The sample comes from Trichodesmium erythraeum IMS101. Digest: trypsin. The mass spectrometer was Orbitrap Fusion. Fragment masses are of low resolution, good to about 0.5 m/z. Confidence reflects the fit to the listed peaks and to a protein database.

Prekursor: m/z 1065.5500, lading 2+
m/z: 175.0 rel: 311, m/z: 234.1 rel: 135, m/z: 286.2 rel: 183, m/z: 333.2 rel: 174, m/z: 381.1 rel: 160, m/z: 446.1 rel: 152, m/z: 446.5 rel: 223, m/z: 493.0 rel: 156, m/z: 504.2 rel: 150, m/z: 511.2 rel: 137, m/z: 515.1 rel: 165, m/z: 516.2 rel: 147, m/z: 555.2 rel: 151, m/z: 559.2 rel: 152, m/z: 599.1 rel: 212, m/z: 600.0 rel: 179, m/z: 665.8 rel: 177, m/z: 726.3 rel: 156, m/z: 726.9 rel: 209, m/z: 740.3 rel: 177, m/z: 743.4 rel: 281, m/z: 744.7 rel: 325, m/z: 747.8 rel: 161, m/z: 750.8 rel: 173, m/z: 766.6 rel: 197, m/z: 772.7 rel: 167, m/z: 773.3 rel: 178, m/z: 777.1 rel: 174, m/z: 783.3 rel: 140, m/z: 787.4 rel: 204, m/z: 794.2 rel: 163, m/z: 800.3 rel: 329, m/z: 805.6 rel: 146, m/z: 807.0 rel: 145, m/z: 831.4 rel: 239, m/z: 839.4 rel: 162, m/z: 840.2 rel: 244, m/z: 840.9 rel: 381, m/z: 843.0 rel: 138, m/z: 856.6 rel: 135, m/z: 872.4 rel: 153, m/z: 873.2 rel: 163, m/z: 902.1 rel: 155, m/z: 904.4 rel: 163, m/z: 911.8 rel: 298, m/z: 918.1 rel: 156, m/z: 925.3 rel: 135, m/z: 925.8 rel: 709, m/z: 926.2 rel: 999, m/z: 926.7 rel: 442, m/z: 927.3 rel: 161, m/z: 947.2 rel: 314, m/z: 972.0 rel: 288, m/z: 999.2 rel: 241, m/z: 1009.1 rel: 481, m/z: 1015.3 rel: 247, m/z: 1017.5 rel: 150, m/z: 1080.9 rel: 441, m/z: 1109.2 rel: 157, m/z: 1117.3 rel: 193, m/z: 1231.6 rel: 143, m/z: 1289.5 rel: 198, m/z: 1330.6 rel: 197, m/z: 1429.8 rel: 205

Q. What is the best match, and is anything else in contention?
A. INEGDTAVVDVGESGQIIVSK
ID confidence: 99%
Next best: none

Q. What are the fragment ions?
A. 234.1 is y2, 333.2 is y3, 446.5 is y4, 511.2 is b5-H2O, 559.2 is y5, 665.8 is y13^2, 744.7 is y7, 750.8 is y15^2, 783.3 is b8-NH3, 800.3 is b8, 831.4 is y8, 1009.1 is y20^2, 1017.5 is y10, 1231.6 is y12, 1330.6 is y13, 1429.8 is y14

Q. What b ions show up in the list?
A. b8.